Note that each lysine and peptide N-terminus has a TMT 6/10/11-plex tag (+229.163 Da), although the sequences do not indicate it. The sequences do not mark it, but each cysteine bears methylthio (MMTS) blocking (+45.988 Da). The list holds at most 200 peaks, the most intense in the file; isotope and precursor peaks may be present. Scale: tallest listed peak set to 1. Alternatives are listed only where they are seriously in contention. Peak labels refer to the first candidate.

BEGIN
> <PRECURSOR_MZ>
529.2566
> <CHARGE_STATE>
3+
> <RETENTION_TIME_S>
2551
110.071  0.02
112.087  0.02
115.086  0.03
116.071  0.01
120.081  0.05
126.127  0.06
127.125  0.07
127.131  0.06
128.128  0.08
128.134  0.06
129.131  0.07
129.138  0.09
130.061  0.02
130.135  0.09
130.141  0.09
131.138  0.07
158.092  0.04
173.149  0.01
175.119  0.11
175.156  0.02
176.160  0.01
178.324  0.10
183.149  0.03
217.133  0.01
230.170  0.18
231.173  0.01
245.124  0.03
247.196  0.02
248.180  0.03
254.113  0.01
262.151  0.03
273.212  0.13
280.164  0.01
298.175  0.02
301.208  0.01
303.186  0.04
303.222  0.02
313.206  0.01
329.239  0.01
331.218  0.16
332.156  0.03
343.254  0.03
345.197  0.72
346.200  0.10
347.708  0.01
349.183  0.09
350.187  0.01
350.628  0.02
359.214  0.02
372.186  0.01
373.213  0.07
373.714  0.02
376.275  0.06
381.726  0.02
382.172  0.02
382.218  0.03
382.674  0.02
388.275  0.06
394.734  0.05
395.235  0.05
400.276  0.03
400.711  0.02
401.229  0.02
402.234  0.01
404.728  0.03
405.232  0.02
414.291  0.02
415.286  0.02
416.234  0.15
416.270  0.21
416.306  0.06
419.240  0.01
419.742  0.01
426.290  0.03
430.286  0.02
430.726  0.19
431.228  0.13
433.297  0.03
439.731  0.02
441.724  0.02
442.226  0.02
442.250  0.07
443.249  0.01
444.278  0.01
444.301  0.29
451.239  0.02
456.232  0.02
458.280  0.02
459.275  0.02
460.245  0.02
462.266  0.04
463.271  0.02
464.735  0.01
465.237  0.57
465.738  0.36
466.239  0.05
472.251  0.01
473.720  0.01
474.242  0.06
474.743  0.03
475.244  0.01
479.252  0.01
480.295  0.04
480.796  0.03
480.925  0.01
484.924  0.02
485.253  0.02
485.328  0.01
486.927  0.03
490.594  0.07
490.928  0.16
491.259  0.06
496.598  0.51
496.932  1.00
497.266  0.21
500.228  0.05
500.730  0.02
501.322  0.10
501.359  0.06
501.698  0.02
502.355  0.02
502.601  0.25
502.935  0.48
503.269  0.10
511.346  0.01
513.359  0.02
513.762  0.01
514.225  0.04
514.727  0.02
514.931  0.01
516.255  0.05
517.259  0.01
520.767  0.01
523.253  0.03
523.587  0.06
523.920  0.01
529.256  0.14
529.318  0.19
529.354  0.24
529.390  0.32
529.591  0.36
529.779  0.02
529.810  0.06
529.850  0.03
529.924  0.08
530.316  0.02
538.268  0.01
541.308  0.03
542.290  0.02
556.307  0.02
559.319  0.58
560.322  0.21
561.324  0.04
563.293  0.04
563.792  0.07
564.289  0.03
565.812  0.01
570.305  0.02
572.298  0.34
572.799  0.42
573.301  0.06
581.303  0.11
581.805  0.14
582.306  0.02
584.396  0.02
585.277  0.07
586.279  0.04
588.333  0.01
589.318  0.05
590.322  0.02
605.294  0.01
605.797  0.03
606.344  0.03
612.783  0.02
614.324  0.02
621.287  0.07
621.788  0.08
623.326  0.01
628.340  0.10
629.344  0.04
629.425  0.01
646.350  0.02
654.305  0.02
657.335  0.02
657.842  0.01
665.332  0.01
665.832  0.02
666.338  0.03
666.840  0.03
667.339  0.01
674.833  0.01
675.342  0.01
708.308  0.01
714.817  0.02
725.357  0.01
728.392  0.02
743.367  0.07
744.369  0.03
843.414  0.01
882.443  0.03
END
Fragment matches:
175.119	y1+
262.151	y2+
349.183	y3+
462.266	y4+
559.319	y5+
280.164	y5++
621.287	y10++
345.197	b1+
442.250	b2+
589.318	b3+
373.213	b4++
430.726	b5++
514.225	b6++
158.092	y1-NH3+
245.124	y2-NH3+
332.156	y3-NH3+
541.308	y5-H2O+
542.290	y5-NH3+
628.340	y6-H3PO4+
708.308	y6-H2O+
743.367	y7-H3PO4+
372.186	y7-H3PO4++
572.298	y10-H3PO4++
728.392	b4-NH3+
843.414	b5-NH3+
465.237	b6-H3PO4++
513.762	b7-H3PO4++
570.305	b8-H3PO4++
657.335	b10-H3PO4++
496.598	precursor-H3PO4+++
523.253	precursor-H2O+++
529.256	precursor+++
298.175	PLS internal
401.229	PFR internal
516.255	PFRD internal
112.087	imm. R-NH3
120.081	imm. F
230.170	tag ion
126.127	reporter ion
127.125	reporter ion
127.131	reporter ion
128.128	reporter ion
128.134	reporter ion
129.131	reporter ion
129.138	reporter ion
130.135	reporter ion
130.141	reporter ion
131.138	reporter ion
231.173	tag ion 13C
346.200	b1+ 13C
350.187	y3+ 13C
373.714	b4++ 13C
431.228	b5++ 13C
443.249	b2+ 13C
463.271	y4+ 13C
465.738	b6-H3PO4++ 13C
466.239	b6-H3PO4++ 13C2
514.727	b6++ 13C
517.259	PFRD internal 13C
523.587	precursor-H2O+++ 13C
523.920	precursor-H2O+++ 13C2
560.322	y5+ 13C
561.324	y5+ 13C2
572.799	y10-H3PO4++ 13C
573.301	y10-H3PO4++ 13C2
590.322	b3+ 13C
621.788	y10++ 13C
629.344	y6-H3PO4+ 13C
657.842	b10-H3PO4++ 13C
744.369	y7-H3PO4+ 13C
ID: DPFRDS[Phospho]PLSSR
Confidence: almost certain
Modified residues: phosphorylation on S6
Molecular formula: C62[13C]4H106N18[15N]O24P
Precursor mass error: -1.3 ppm
Explained intensity: 48%
Bonds covered: 10 of 10
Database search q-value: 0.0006
Protein match: Heat shock protein beta-8 (Hspb8, Q9JK92)
Position in protein: 19-29
Species: Mus musculus
Measured neutral mass: 1584.748 Da

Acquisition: The origin of the sample is Mus musculus. Sample details: strain: C57BL/6J; material: quadriceps muscle; extract: TiO2 phosphopeptide enrichment (acetyl-lysine flow-through); sex: female; mixed groups: young, aged, aged + Corylin, pooled reference. Digestion enzyme: trypsin. The instrument in this experiment was Orbitrap Fusion Lumos.